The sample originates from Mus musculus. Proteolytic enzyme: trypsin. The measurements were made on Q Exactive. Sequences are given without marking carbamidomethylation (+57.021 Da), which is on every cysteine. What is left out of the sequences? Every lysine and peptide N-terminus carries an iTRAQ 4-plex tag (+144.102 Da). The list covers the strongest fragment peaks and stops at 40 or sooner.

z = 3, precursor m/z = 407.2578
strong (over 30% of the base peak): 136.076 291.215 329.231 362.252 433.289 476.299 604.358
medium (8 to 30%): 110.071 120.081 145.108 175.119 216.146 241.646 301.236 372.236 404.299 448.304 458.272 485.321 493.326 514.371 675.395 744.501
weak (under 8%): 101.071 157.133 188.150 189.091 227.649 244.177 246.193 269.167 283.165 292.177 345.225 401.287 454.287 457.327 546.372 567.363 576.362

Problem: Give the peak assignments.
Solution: 291.22 y1, 404.30 y2, 567.36 y3, 244.18 b1, 372.24 b2, 485.32 b3, 457.33 a3, 101.07 Q immonium, 136.08 Y immonium, 145.11 cleaved tag

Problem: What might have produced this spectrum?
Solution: VQLPAYLK
Est. probability: 99%

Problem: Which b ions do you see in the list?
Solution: b1, b2 and b3.